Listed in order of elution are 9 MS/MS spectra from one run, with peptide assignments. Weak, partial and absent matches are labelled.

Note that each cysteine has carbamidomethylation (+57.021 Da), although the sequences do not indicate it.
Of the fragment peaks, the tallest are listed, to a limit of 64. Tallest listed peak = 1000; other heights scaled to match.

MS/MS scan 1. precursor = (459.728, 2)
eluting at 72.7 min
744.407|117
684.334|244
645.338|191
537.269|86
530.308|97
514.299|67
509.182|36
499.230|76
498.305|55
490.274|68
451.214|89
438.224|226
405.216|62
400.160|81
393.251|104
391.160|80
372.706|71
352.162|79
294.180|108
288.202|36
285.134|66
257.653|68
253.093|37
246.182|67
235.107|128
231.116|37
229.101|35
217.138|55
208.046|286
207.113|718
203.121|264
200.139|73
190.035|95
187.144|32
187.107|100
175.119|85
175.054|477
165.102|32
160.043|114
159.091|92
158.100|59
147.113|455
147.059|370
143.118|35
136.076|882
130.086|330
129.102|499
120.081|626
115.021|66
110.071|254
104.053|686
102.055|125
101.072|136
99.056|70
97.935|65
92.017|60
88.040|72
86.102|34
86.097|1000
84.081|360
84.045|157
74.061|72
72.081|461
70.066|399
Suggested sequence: [Carbamyl]-MVDHFVK
ID confidence: fairly high, 90%
Modifications: carbamylation on the N-terminus; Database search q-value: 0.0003; Residues the ladder does not order: none
Fragment matches: 72.081 imm. V, 84.081 imm. K-NH3, 88.040 imm. D, 104.053 imm. M, 110.071 imm. H, 120.081 imm. F, 129.102 y1-H2O, 130.086 y1-NH3, 147.059 a1, 147.113 y1, 175.054 b1, 246.182 y2, 352.162 int(VDH), 372.706 y6++, 393.251 y3, 400.160 int(DHF), 451.214 precursor-NH3++, 499.230 int(VDHF), 530.308 y4, 645.338 y5, 744.407 y6

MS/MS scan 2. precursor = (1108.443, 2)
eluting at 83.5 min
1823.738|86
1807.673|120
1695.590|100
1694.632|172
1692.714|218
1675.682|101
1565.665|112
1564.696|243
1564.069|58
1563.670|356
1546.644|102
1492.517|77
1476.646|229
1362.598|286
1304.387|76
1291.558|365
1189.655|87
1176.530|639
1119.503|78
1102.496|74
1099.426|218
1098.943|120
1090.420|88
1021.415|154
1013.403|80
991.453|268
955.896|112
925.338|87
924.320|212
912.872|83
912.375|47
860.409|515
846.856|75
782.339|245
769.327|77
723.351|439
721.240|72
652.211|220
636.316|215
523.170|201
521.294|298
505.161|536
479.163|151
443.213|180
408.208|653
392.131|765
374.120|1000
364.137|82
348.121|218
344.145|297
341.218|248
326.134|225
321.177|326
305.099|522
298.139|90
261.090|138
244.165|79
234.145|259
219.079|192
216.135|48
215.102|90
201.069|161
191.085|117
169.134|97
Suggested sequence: MMSME[Carboxy]SNANGQMHSDISSSK
ID confidence: medium, 70%
Other candidates: none of these - very low, 30%
Fragment matches: 216.135 y2-H2O, 234.145 y2, 321.177 y3, 408.208 y4, 521.294 y5, 636.316 y6, 723.351 y7, 860.409 y8, 991.453 y9, 1099.426 precursor-H2O++, 1119.503 y10, 1176.530 y11, 1695.590 b15

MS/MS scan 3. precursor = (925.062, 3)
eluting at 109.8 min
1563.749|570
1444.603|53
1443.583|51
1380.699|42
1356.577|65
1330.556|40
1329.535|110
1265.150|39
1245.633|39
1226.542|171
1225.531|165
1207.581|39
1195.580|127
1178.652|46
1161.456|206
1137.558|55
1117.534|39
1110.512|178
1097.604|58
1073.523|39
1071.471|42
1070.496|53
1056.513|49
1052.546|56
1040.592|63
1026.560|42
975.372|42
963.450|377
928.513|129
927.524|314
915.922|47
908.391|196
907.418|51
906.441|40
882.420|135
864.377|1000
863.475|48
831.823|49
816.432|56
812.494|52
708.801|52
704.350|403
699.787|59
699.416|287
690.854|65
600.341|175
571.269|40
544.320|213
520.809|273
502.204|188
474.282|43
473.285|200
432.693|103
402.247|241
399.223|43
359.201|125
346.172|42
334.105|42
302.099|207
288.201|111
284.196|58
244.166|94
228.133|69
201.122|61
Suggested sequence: GEDLSWDKDDPASMDFVCCAANIR selected as M+1
ID confidence: high, 99%
Modifications: only the fixed ones; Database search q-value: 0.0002; Residues the ladder does not order: G1-D3, L4-D10, P11-A12, I23-R24
Fragment matches: 201.122 int(LS), 228.133 int(NI), 288.201 y2, 302.099 b3, 334.105 int(SMD), 402.247 y3, 432.693 y7++, 473.285 y4, 544.320 y5, 699.787 b13-H2O++, 704.350 y6, 708.801 b13++, 831.823 b15++, 864.377 y7, 963.450 y8, 1110.512 y9, 1161.456 b10, 1225.531 y10, 1226.542 y10 13C, 1329.535 b12, 1356.577 y11

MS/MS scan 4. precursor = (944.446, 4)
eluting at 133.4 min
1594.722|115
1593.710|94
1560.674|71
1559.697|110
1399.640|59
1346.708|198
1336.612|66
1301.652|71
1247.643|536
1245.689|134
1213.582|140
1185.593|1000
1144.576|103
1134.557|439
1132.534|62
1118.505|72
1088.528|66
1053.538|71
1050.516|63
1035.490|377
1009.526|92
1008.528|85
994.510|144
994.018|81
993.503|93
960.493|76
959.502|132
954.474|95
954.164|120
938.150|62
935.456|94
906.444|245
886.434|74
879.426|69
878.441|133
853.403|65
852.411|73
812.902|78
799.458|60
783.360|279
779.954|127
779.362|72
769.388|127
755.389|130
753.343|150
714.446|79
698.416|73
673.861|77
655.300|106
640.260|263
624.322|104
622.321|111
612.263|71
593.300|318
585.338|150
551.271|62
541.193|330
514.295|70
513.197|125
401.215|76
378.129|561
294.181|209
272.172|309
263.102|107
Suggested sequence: THWMVQPLGYWCPDAGPSGFTSIPECTLALEPR selected as M+1
ID confidence: high, 99%
Modifications: only the fixed ones; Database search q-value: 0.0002; Residues the ladder does not order: T1-V5, P7-L8, P13-I23, P32-R33
Fragment matches: 272.172 y2, 401.215 y3, 514.295 y4, 585.338 y5, 593.300 y10++, 655.300 b5, 698.416 y6, 783.360 b6, 799.458 y7, 959.502 y8, 993.503 b8, 994.510 b8 13C, 1050.516 b9, 1088.528 y9, 1185.593 y10, 1213.582 b10, 1399.640 b11, 1559.697 b12

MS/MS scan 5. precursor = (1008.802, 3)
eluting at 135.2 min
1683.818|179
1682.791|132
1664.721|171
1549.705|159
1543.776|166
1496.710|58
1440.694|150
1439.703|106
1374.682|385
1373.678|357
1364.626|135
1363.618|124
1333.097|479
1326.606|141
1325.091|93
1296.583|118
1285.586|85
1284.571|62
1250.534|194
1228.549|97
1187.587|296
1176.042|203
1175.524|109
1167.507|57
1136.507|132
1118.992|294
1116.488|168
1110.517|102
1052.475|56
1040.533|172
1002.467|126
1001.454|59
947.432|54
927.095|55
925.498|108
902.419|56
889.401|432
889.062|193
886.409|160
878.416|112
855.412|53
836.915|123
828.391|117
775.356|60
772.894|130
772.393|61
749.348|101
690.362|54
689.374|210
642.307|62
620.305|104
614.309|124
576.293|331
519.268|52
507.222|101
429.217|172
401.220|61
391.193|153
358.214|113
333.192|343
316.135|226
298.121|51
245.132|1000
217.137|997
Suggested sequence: MLIPSMLSQEEVDWLNSYHELCAEK selected as M+2
ID confidence: high, 99%
Modifications: only the fixed ones; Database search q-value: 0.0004; Residues the ladder does not order: M1-L2, S5-M6, S8-V12, S17-Y18, C22-K25
Fragment matches: 217.137 a2, 245.132 b2, 358.214 b3, 429.217 int(IPSM), 507.222 y4, 620.305 y5, 749.348 y6, 775.356 y12++, 886.409 y7, 889.062 y22+++, 889.401 y22+++ 13C, 1002.467 precursor-NH3+++, 1118.992 y18++, 1136.507 y9, 1175.524 y19++, 1250.534 y10, 1284.571 y21++, 1333.097 y22++, 1363.618 y11, 1364.626 y11 13C, 1549.705 y12, 1664.721 y13

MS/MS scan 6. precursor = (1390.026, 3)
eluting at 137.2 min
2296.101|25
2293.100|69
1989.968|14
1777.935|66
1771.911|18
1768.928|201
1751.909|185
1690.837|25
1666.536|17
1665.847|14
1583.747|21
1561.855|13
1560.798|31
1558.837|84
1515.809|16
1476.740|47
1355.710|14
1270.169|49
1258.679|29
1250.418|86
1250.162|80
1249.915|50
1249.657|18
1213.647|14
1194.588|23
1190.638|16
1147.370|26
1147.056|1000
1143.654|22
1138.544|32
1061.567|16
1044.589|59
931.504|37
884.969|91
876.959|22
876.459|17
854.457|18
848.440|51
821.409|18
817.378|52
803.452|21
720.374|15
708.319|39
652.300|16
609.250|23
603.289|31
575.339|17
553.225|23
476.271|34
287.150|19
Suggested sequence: MKAQGSGGAIVNVSSQASQAPLMEHTLYCASKAALDMITK selected as M+3
ID confidence: low, 50%
Other candidates: none of these - low, 50%
Fragment matches: 603.289 b6, 1138.544 y20-NH3++, 1147.056 y20++, 1213.647 b13, 1476.740 y27++, 2293.100 y20

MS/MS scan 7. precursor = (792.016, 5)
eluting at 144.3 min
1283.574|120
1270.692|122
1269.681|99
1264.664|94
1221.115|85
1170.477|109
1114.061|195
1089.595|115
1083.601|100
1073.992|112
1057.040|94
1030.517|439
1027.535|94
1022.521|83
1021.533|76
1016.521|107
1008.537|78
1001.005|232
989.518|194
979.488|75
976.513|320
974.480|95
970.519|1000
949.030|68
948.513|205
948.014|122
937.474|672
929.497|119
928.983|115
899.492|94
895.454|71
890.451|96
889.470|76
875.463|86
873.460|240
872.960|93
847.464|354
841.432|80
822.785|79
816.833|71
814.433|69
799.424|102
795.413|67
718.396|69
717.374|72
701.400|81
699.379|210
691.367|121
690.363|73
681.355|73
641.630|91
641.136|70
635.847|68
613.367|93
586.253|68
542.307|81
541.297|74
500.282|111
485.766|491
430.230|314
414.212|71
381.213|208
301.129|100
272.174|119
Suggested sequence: KNTPFLYDLVMTHALEWPSLTVQWLPDVTKPEGK selected as M+2
ID confidence: fairly high, 90%
Modifications: none; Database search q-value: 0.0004; Residues the ladder does not order: K1-L6, Y7-D8, L9-L15, S19-L20, T21-V22, D27-K30, P31-K34
Fragment matches: 414.212 int(VQW), 430.230 y4, 485.766 y9++, 541.297 y5-NH3, 542.307 y10++, 690.363 y12-H2O++, 699.379 y12++, 701.400 b6, 799.424 y14++, 847.464 y15-NH3++, 872.960 b15++, 873.460 y8, 899.492 y16++, 937.474 b16++, 948.014 y17++, 948.513 y17++ 13C, 970.519 y9, 979.488 b8, 1030.517 b17++, 1083.601 y10, 1114.061 b19-NH3++, 1221.115 b21-NH3++, 1269.681 y11, 1270.692 y11 13C

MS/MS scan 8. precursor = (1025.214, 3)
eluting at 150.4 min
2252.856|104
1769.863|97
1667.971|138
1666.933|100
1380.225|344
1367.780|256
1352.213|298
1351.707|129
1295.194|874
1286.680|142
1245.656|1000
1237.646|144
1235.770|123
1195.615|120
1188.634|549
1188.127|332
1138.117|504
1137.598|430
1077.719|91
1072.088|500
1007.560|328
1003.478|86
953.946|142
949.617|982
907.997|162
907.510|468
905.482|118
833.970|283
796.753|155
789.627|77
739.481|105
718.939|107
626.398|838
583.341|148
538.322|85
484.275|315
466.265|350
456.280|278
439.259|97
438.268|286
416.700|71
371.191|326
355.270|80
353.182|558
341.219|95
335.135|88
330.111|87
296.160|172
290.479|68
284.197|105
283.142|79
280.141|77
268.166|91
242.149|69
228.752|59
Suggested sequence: EALGLVDTMESIFTENSGTKPLLPLQLR selected as M+1
ID confidence: high, 99%
Modifications: none; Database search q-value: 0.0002; Residues the ladder does not order: E1-L3, S11-I12, T14-E15, N16-S17, G18-T19, P21-L22, P24-R28
Fragment matches: 242.149 int(LQ), 284.197 int(LGL), 296.160 b3-H2O, 353.182 b4-H2O, 371.191 b4, 456.280 a5, 466.265 b5-H2O, 484.275 b5, 583.341 b6, 626.398 y5, 718.939 y13++, 739.481 y6, 833.970 y15++, 907.510 y16++, 949.617 y8, 1007.560 y18++, 1072.088 y19++, 1077.719 y9, 1137.598 y20++, 1188.127 y21++, 1188.634 y21++ 13C, 1235.770 y11, 1245.656 y22++, 1286.680 y23-NH3++, 1295.194 y23++, 1351.707 y24++, 1352.213 y24++ 13C, 1380.225 y25++, 1666.933 y15

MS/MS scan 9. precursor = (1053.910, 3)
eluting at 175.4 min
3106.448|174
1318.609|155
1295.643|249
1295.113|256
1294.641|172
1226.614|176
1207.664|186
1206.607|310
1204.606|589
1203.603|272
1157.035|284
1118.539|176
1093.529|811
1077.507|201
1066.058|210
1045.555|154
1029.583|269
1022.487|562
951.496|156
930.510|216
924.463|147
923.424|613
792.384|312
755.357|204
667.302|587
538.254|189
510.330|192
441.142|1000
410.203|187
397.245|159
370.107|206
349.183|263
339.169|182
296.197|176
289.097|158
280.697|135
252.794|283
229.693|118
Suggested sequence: TIISLLSSDVPGVQSSLALALAVMSENLSSR selected as M+1
ID confidence: medium, 80%
Other candidates: TIISLLSSDVPGVQ[Deamidated]SSLALALAVMSENLSSR - very low, 10%
Deamidation and a 13C precursor both add about 1 Da.
Fragment matches (top candidate): 349.183 y3, 397.245 b4-H2O, 510.330 b5-H2O, 792.384 y7, 923.424 y8, 930.510 b9, 1022.487 y9, 1029.583 b10, 1093.529 y10, 1206.607 y11

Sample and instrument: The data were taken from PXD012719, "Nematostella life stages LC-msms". The sample was sourced from Nematostella vectensis. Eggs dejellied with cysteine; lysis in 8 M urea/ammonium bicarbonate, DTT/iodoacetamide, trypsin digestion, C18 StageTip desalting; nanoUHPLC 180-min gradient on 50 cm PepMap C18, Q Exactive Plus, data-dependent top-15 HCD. Protein digestion was performed with trypsin. For these spectra the fragmentation method was HCD.